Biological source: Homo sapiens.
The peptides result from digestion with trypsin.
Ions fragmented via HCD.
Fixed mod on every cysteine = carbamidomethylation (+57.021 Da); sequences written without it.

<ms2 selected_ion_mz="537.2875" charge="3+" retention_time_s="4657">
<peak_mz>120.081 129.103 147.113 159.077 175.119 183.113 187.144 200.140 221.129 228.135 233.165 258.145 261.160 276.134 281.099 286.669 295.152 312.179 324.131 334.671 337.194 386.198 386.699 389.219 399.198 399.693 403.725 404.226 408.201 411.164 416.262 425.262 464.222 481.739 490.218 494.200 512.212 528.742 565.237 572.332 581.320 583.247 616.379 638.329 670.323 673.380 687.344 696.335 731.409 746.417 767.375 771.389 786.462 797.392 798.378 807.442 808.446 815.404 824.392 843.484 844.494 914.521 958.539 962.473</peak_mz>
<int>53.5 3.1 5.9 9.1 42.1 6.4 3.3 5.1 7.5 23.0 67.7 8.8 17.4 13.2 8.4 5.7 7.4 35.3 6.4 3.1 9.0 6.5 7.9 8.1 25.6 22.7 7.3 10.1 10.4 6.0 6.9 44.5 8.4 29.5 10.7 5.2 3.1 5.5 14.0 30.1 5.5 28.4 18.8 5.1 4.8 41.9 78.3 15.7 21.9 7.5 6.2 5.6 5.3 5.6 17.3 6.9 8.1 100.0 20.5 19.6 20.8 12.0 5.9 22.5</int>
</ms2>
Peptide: N[Deamidated]AHSTAIAGLTFLHR
Conf.: almost certain, 99%
Molecular formula: C71H112N22O21 | Error: +2.1 ppm | Share of listed intensity explained: 41% | Protein match: WD repeat-containing protein 36 (WDR36, Q8NI36) | Measured neutral mass: 1608.841 Da | Residues the ladder does not order: N1-H3
Fragment matches:
120.08 → Imm-F
159.08 → a2
175.12 → y1
286.67 → y4(2+)
295.15 → y2-NH3
312.18 → y2
324.13 → b3
337.19 → y5(2+)
411.16 → b4
425.26 → y3
494.20 → b5-H2O
512.21 → b5
565.24 → b6-H2O
572.33 → y4
583.25 → b6
673.38 → y5
696.34 → b7
767.38 → b8
786.46 → y6
824.39 → b9
843.48 → y7
844.49 → y7 13C
914.52 → y8